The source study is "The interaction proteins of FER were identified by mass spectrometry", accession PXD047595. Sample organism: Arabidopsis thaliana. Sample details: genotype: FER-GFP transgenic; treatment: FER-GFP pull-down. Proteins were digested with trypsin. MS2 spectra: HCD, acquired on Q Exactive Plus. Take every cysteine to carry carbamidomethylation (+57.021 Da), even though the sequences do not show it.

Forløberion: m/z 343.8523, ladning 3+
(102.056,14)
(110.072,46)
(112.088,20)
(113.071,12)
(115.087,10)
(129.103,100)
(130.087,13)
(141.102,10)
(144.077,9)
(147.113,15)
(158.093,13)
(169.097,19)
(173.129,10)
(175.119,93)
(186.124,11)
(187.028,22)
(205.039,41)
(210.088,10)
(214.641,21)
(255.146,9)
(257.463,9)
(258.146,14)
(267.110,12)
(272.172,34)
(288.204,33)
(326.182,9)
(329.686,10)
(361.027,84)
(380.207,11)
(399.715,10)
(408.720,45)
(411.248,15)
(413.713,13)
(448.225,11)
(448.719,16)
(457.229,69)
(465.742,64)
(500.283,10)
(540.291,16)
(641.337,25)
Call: VNGTTERPR
Assignment confidence: confident
Other candidates: none found
Modified residues: none; Calculated mass: 1028.5363 Da; Backbone bonds with an ion: 7 of 8; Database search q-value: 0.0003; Order not fixed by the main ion series: T5-E6
Fragment annotation: 175.119: y1; 457.229: y8-NH3^2; 465.742: y8^2; 408.720: y7^2; 272.172: y2; 641.337: y5-NH3; 214.641: y3^2; 112.088: Imm-R-NH3; 540.291: y4-NH3; 411.248: y3-NH3; 102.056: Imm-E; 158.093: y1-NH3; 186.124: a2; 380.207: y6^2; 329.686: y5^2; 399.715: y7-H2O^2; 255.146: y2-NH3